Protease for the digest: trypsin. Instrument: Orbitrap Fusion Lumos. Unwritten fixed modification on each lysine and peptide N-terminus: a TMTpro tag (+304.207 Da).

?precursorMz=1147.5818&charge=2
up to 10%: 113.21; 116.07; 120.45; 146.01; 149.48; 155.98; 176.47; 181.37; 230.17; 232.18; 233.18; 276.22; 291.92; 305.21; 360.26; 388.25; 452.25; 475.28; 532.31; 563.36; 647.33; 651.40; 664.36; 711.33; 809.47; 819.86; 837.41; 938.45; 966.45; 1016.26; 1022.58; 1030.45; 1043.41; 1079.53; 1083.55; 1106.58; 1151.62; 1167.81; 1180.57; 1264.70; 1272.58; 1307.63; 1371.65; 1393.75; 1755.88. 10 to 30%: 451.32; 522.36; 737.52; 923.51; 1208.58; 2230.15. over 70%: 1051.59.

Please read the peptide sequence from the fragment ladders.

In neutral form, the 2+ precursor at m/z 1147.5818 has a mass of 2293.149 Da.

y series, read from the C-terminus, starting from water plus a proton (19.018):
y1 451.32: +432.30 = K(+304.21)
y2 522.36: +71.04 = A
y3 651.40: +129.04 = E
y5 809.47: +158.07 = a gap (could be A + S, or G + T, in either order)
y6 923.51: +114.04 = N
y7 1022.58: +99.07 = V
y8 1151.62: +129.04 = E
y9 1264.70: +113.08 = L/I
y10 1393.75: +129.05 = E
y(n) 1755.88: +362.13 = an unread stretch
Mass difference, last y ion to MH+: 538.28 = a gap (could be C + M, or M(+15.99) + S, after taking off the terminal +304.21, in either order)

From the N-terminus, the b series, with one proton (1.007) as its origin:
b1 452.25: +451.24 = M(+15.99) with the terminal +304.21
b(n) 711.33: +259.08 = a gap (could be M + Q, in either order)
b(n) 1030.45: +319.12 = an unread stretch
b(n) 1272.58: +242.13 = a gap (could be E + L/I, in either order)
b(n) 1371.65: +99.07 = V

Given the precursor mass, the b ion at 452.25 and the y ion at 1755.88 break bonds that are 87.03 apart: S
Given the precursor mass, the b ion at 711.33 and the y ion at 1755.88 break bonds that are 172.05 apart: a gap (could be D + G, in either order)
Given the precursor mass, the b ion at 711.33 and the y ion at 1393.75 break bonds that are 190.08 apart: W(+3.99)

Putting the steps together: M(+15.99)S{172.05}W(+3.99)ELEVN{158.07}EAK. This is not a full sequence. Any L could be I.

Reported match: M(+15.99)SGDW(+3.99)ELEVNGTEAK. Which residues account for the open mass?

- GD: calculated 172.048, observed 172.05
- GT: calculated 158.069, observed 158.07
Its calculated mass is 2293.139 Da, and the precursor gives 2293.149.

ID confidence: 90%
Peaks accounted for: 1208.58 (b8-CH4SO), 451.32 (y1), 923.51 (y6), 522.36 (y2), 305.21 (cleaved tag), 809.47 (y5), 966.45 (b6-CH4SO), 1022.58 (y7), 647.33 (b4-CH4SO), 1264.70 (y9), 1079.53 (b7-CH4SO), 1030.45 (b6), 711.33 (b4), 1272.58 (b8), 1151.62 (y8), 452.25 (b1), 1393.75 (y10), 837.41 (b5-CH4SO), 651.40 (y3), 475.28 (b2-CH4SO), 1371.65 (b9), 1755.88 (y13), 532.31 (b3-CH4SO)